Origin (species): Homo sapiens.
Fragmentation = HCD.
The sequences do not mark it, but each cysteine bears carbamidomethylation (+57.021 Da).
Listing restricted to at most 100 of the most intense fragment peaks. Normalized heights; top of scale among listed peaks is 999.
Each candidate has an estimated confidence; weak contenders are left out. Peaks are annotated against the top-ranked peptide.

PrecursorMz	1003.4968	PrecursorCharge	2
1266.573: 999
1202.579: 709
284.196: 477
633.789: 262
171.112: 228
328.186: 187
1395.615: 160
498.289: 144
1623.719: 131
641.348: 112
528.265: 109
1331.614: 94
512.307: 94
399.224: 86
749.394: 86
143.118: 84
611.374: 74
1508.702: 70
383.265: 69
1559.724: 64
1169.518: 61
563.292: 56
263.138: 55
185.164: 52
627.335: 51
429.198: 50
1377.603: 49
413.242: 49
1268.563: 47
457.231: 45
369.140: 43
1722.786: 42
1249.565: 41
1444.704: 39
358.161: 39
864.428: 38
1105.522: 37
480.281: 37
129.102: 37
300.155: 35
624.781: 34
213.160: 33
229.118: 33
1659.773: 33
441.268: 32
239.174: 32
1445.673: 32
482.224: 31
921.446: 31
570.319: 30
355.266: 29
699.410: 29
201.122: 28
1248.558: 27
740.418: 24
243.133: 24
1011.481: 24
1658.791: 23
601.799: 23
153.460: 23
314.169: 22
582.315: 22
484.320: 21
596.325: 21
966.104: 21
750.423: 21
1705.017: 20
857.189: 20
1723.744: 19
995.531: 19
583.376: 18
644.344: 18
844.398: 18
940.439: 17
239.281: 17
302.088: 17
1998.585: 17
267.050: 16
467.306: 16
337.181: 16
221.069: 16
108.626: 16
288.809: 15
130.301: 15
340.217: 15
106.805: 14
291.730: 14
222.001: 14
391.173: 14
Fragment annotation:
263.138 y2 +PF
563.292 y5 +RSG
749.394 y7 +SV
864.428 y8 +D
1169.518 y11 +GTM[Oxidation]
1266.573 y12 +P
633.789 y12²⁺
1395.615 y13 +E
1508.702 y14 +L
1623.719 y15 +D
1722.786 y16 +V
171.112 b2 +AV
284.196 b3 +L
383.265 b4 +V
498.289 b5 +D
611.374 b6 +L
740.418 b7 +E
995.531 b10 +PGT
644.344 y6-H2O
1105.522 y11-CH4SO
1202.579 y12-CH4SO
1248.558 y12-H2O
624.781 y12-H2O²⁺
1331.614 y13-CH4SO
1377.603 y13-H2O
1444.704 y14-CH4SO
1559.724 y15-CH4SO
1658.791 y16-CH4SO
480.281 b5-H2O
143.118 a2
355.266 a4
583.376 a6
185.164 int VL-CO
201.122 int DL-CO
213.160 int VL
229.118 int DL
243.133 int LE
328.186 int LVD
358.161 int DLE
441.268 int LVDL
457.231 int VDLE
1249.565 y12-H2O 13C
Best hit: AVLVDLEPGTM[Oxidation]DSVRSGPF
Probability: 99%
Other possibilities: none
Modified residues: oxidation on M11
Elemental formula: C87H140N22O30S
Calculated monoisotopic mass: 2004.9826 Da
Explained intensity: 77%
Precursor neutral mass: 2004.979 Da